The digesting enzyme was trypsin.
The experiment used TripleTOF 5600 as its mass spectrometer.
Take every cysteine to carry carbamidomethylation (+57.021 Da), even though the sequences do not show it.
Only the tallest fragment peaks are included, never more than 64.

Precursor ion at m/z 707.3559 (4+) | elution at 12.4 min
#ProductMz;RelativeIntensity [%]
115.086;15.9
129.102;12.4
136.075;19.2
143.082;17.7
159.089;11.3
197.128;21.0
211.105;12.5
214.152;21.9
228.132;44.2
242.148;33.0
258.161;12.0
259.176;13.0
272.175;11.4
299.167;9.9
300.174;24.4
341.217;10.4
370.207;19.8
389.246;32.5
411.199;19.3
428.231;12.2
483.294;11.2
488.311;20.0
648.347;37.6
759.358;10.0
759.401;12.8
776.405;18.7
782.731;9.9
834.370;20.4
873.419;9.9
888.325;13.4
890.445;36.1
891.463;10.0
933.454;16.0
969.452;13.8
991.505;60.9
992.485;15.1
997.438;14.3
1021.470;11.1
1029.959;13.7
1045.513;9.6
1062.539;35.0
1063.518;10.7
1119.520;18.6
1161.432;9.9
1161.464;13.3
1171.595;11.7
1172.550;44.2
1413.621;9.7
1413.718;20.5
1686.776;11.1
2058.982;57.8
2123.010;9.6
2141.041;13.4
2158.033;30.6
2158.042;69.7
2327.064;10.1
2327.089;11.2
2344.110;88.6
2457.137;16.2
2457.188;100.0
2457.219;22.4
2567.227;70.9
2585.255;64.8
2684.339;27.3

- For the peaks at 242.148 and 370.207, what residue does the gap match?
  Observed difference: 128.059. Matching residue: glutamine (Q). Residue mass: 128.059.

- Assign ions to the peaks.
    389.246 y4
  488.311 y5
  648.347 y6
  776.405 y7
  890.445 y8
  991.505 y9
  1062.539 y10
  1686.776 y15
  2058.982 y18
  2158.033 y19
  2344.110 y20
  1172.550 y20++
  2457.188 y21
  2585.255 y22
  2684.339 y23
  143.082 b2
  242.148 b3
  370.207 b4
  483.294 b5
  129.102 y1-H2O
  873.419 y8-NH3
  1045.513 y10-NH3
  1021.470 y18-NH3++
  2141.041 y19-NH3
  2327.089 y20-NH3
  2567.227 y22-H2O
  115.086 a2
  214.152 a3
  228.132 int(VQ)
  341.217 int(VQL)
  428.231 int(QLW)
  136.075 Y immonium
  159.089 W immonium

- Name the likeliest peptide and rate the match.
  - AAVQLWVSERPSYNYATNQCVGGKK	confident, 99%

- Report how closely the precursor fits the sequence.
  The theoretical m/z is 707.3553, which gives an error of +0.9 ppm.

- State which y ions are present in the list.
  y4, y5, y6, y7, y8, y9, y10, y15, y18, y19, y20, y21, y22 and y23.

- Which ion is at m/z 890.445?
  The peak at m/z 890.445 is the ion y8, which here means the last 8 residues (NQCVGGKK), charge 1+.